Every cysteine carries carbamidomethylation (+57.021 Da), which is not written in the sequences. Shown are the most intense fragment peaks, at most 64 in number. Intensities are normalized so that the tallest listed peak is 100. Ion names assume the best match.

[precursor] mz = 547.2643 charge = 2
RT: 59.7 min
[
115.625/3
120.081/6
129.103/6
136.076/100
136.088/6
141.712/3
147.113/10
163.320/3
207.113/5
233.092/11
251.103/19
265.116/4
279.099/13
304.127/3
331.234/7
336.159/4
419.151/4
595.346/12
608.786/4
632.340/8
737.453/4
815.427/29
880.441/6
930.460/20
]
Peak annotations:
147.113	y1
331.234	y3
595.346	y5
815.427	y7
930.460	y8
279.099	b2
129.103	y1-H2O
251.103	a2
265.116	internal YT
136.076	Imm-Y
Best candidate: YDGYTYAIK
Match confidence: very strong
Also possible: none found
PTMs: none
Explained intensity: 76%
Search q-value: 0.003
From protein: Vitellogenin domain-containing protein (RvY_01091-1, A0A1D1UL60)
Position in protein: 1509-1517
Species: Ramazzottius varieornatus
Precursor neutral mass: 1092.514 Da
Order taken from the database: G3-Y4, T5-Y6, A7-I8

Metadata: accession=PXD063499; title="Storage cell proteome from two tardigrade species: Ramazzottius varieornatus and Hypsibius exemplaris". Species in the dataset: Ramazzottius varieornatus and Hypsibius exemplaris. Sample conditions: material: storage cells; treatment: starved 48 h. Protease used: trypsin. Fragmentation: HCD; instrument: Orbitrap Exploris 480.